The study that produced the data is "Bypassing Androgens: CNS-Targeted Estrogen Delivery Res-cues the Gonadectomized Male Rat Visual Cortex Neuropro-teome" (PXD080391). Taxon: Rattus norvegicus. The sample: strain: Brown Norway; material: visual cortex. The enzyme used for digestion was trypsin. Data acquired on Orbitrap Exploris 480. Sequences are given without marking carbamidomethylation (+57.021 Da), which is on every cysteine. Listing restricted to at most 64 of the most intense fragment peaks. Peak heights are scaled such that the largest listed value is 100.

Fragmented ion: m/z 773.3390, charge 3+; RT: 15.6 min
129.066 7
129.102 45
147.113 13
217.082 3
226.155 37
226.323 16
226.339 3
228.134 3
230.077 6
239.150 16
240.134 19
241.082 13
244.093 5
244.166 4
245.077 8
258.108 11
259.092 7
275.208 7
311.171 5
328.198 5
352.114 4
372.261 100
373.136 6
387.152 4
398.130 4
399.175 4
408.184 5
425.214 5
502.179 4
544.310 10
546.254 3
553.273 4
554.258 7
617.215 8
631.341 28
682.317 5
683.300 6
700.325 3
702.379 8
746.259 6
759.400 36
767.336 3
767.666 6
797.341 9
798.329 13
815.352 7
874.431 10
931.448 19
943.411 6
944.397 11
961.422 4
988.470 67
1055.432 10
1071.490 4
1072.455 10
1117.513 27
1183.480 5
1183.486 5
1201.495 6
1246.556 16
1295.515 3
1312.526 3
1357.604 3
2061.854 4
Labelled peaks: 147.113 (y1 +K); 275.208 (y2 +K); 372.261 (y3 +P); 544.310 (y5 +GD); 631.341 (y6 +S); 702.379 (y7 +A); 759.400 (y8 +G); 874.431 (y9 +D); 931.448 (y10 +G); 988.470 (y11 +G); 1117.513 (y12 +E); 1246.556 (y13 +E); 2061.854 (y20); 328.198 (b3 +QKA); 700.325 (b6 +NEE); 815.352 (b7 +D); 408.184 (b7^2); 944.397 (b8 +E); 1072.455 (b9 +Q); 1201.495 (b10 +E); 129.102 (y1-18); 239.150 (b2-18); 240.134 (b2-17); 311.171 (b3-17); 425.214 (b4-17); 553.273 (b5-18); 554.258 (b5-17); 682.317 (b6-18); 683.300 (b6-17); 797.341 (b7-18); 798.329 (b7-17); 399.175 (b7-18^2); 1055.432 (b9-17); 1183.486 (b10-18); 1312.526 (b11-18); 767.336 (p-18^3); 767.666 (p-17^3); 129.066 (int. GA); 217.082 (int. ED-28); 226.155 (int. PK); 230.077 (int. GGD); 241.082 (int. EE-18); 244.093 (int. NE); 245.077 (int. ED); 258.108 (int. EQ); 259.092 (int. EE); 373.136 (int. NEE); 387.152 (int. EQE); 502.179 (int. EDEQ)
Top candidate: QKANEEDEQEEGGDGASGDPKK, 99%
Error: +0.4 ppm
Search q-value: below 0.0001
Protein: 28 kDa heat- and acid-stable phosphoprotein (Pdap1, Q62785)
Species: Rattus norvegicus
Neutral mass: 2316.995 Da
Residues the ladder does not order: Q1-K2, N4-E6, G18-D19